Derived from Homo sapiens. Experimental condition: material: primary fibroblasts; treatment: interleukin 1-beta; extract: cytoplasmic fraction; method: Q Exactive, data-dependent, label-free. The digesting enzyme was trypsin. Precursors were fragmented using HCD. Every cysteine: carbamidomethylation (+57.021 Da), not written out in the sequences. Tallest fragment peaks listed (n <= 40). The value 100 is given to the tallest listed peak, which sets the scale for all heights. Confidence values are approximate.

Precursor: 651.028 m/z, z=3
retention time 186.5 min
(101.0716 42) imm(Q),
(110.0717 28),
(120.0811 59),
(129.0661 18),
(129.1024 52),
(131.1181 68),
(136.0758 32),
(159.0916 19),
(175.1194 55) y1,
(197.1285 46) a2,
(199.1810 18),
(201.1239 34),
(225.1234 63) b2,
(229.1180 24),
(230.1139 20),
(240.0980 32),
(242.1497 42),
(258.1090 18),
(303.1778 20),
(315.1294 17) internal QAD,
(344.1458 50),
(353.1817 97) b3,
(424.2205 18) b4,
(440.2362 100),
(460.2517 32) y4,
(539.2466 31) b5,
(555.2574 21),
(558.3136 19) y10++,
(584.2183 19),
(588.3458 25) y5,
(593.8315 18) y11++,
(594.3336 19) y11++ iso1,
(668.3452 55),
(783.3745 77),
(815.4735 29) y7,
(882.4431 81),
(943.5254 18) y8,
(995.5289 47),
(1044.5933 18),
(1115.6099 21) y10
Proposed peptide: [-17.0265]-QLQADILAATQNLKSPTR (high)
Mods: cyclisation to pyroglutamate on the N-terminus; Chemical formula: C84H143N25O28; Explained intensity: 37%; Cleavages seen: 11 of 17; Protein's organism: Homo sapiens